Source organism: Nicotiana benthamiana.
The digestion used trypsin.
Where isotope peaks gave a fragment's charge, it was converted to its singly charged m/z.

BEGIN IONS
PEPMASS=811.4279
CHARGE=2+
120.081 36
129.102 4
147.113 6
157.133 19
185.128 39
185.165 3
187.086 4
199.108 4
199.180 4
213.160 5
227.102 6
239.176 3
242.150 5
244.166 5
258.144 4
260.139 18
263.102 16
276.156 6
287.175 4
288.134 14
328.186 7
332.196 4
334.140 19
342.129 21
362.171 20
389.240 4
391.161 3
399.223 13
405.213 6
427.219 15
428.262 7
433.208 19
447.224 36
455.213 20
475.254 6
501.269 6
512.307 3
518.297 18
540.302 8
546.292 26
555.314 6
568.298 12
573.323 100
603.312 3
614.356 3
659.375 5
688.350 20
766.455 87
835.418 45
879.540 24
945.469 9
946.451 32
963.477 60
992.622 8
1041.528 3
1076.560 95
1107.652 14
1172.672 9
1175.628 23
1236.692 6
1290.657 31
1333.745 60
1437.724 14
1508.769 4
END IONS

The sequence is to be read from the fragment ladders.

The precursor is at m/z 811.4279, its charge is 2+, and its neutral mass is 1620.841 Da.

y ladder, read from the C-terminal end, beginning with water plus a proton (19.018):
y1 147.113: +128.095 = K
y2 276.156: +129.043 = E
y3 389.240: +113.084 = L/I
y5 573.323: +184.083 = possibly P + S (order not shown)
y6 688.350: +115.027 = D
y7 835.418: +147.068 = F
y8 963.477: +128.059 = Q
y9 1076.560: +113.083 = L/I
y10 1175.628: +99.068 = V
y11 1290.657: +115.029 = D
y12 1437.724: +147.067 = F
y13 1508.769: +71.045 = A
Taking the last y ion from MH+ leaves 113.08 = L/I

Reading the b ions from the N-terminus, with a proton (1.007) as the start:
b2 185.128: +184.121 = possibly A + L/I (order not shown)
b3 332.196: +147.068 = F
b4 447.224: +115.028 = D
b5 546.292: +99.068 = V
b6 659.375: +113.083 = L/I

Combined: LAFDVLQFD(184.083 Da)LEK. These steps give only the mass of each gap. L = Leu or Ile.

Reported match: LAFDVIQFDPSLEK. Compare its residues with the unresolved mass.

- PS: calculated 184.085, observed 184.083
Total: 1620.840 Da calculated, 1620.841 Da from the precursor.

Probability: 99%
What each peak is:
y1	147.113
y2	276.156
y3	389.240
y5	573.323
y6	688.350
y7	835.418
y8	963.477
y9	1076.560
y10	1175.628
y11	1290.657
y12	1437.724
y13	1508.769
b2	185.128
b3	332.196
b4	447.224
b5	546.292
b6	659.375
y1-H2O	129.102
y2-H2O	258.144
y5-H2O	555.314
y8-H2O	945.469
y8-NH3	946.451
a2	157.133
a5	518.297
internal VI-CO	185.165
internal VI	213.160
internal IQ	242.150
internal FD	263.102
internal DVI	328.186
internal AFD	334.140
internal FDV	362.171
internal QFD	391.161
internal PSLE	427.219
internal AFDV	433.208
internal FDVI	475.254
F immonium	120.081